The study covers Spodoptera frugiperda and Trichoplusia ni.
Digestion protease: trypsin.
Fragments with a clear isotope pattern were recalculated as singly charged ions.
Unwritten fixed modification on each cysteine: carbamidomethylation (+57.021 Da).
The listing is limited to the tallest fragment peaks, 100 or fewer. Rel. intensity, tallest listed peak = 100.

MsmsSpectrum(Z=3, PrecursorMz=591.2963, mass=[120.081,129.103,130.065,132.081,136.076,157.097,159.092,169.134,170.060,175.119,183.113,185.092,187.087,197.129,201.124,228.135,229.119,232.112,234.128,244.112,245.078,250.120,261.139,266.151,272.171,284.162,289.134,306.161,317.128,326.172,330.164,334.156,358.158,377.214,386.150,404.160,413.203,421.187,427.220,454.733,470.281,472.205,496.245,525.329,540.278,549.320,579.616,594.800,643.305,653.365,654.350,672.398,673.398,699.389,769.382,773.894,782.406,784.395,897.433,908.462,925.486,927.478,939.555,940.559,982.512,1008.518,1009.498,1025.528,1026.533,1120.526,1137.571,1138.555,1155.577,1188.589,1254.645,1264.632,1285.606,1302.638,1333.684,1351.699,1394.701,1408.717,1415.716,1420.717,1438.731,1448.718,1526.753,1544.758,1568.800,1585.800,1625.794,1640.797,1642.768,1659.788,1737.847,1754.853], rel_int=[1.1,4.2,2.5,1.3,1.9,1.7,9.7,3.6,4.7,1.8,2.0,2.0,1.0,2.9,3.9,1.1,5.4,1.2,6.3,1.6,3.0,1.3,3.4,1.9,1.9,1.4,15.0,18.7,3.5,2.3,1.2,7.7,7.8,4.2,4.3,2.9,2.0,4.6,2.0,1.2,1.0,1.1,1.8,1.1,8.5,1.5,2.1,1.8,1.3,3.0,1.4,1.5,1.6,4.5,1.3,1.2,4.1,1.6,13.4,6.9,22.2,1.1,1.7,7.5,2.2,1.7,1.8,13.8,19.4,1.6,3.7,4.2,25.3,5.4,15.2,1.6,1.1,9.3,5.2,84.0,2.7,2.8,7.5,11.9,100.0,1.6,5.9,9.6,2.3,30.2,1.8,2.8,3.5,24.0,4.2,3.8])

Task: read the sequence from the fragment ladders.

A precursor at m/z 591.2963 with charge 3+ means a neutral mass of 1770.867 Da.

Start at 19.018 (water plus a proton) and follow the y series from the C-terminus:
y1 175.119: +156.101 = R
y2 272.171: +97.052 = P
y4 525.329: +253.158 = perhaps P + R (order unknown)
y6 699.389: +174.060 = a gap consistent with S + S
y8 925.486: +226.097 = perhaps E + P (order unknown)
y9 1026.533: +101.047 = T
y10 1155.577: +129.044 = E
y11 1254.645: +99.068 = V
y12 1351.699: +97.054 = P
y13 1438.731: +87.032 = S
y14 1585.800: +147.069 = F
Remaining mass between the last y ion and MH+: 186.07 = W

The b-ion series, read from the N-terminus, with a start of 1.007 (one proton):
b2 334.156: +333.149 = perhaps F + W (order unknown)
b3 421.187: +87.031 = S

Sequence with mass gaps: WFSPVET[226.097][174.060][253.158]PR.

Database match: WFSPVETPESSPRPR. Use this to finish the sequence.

PE weighs 226.095, for the gap of 226.097.
SS weighs 174.064, for the gap of 174.060.
PR weighs 253.154, for the gap of 253.158.
Total: 1770.869 Da calculated, 1770.867 Da from the precursor.

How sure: 0.99
Labelled peaks: [(175.119, "y1 +R"), (272.171, "y2 +P"), (525.329, "y4 +PR"), (699.389, "y6 +SS"), (925.486, "y8 +PE"), (1026.533, "y9 +T"), (1155.577, "y10 +E"), (1254.645, "y11 +V"), (1351.699, "y12 +P"), (1438.731, "y13 +S"), (1585.800, "y14 +F"), (334.156, "b2 +WF"), (421.187, "b3 +S"), (908.462, "y8-NH3"), (454.733, "y8-NH3^2"), (1008.518, "y9-H2O"), (1009.498, "y9-NH3"), (1137.571, "y10-H2O"), (1138.555, "y10-NH3"), (1333.684, "y12-H2O"), (1420.717, "y13-H2O"), (784.395, "y14-H2O^2"), (306.161, "a2"), (157.097, "internal SP-CO"), (169.134, "internal PV-CO"), (185.092, "internal SP"), (197.129, "internal PV"), (201.124, "internal VE-CO"), (229.119, "internal VE"), (266.151, "internal SPV-H2O"), (284.162, "internal SPV"), (326.172, "internal PVE"), (330.164, "internal VET"), (413.203, "internal SPVE"), (427.220, "internal PVET"), (120.081, "imm. F"), (159.092, "imm. W")]